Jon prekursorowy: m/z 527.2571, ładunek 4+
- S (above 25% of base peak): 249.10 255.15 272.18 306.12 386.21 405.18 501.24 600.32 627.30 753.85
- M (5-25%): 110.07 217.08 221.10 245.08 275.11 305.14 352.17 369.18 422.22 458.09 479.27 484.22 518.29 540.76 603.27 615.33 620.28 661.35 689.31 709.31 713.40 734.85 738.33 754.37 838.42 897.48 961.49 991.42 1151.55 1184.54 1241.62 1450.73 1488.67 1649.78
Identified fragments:
m/z 386.21: y3
m/z 501.24: y4
m/z 713.40: y6
m/z 961.49: y8
m/z 422.22: b4
m/z 753.85: b13++
m/z 255.15: y2-NH3
m/z 484.22: y4-NH3
m/z 897.48: y8-CH4SO
m/z 305.14: b3-H2O
m/z 306.12: b3-NH3
m/z 620.28: b6-H2O
m/z 217.08: int. TD
m/z 245.08: int. DE
m/z 110.07: immonium H
Potential peptides: {"QHGVTDEQLHTM(ox)LVDNPR": 0.90}
Modified residues: oxidation on M12
Molecular formula: C87H140N28O31S
Precursor mass error: +1.6 ppm
Intensity explained: 47%
Cleavages seen: 6 of 17
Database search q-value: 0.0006
Neutral mass: 2104.999 Da
Residues the ladder does not order: Q1-V4, T5-H10, T11-M12, N16-R18

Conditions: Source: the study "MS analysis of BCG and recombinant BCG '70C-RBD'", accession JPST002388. The study checks expression of a recombinant fusion protein (MPB70 C-terminal region with the SARS-CoV-2 spike receptor-binding domain) in Mycobacterium bovis BCG. Culture filtrate and cell lysate of parental BCG and recombinant BCG 70C-RBD were separated by SDS-PAGE, and bands near 40 and 60 kDa were analysed by LC-MS/MS. Sauton medium cultures; culture filtrate and cell lysate separated by SDS-PAGE; 40 and 60 kDa bands excised, reduced, alkylated, in-gel trypsin digestion; nanoLC on TripleTOF 5600+ in data-dependent mode. The sample: organism: Mycobacterium bovis BCG; medium: Sauton medium; extract: SDS-PAGE gel band, in-gel trypsin digest. The enzyme used for digestion was trypsin. Acquisition instrument: TripleTOF 5600.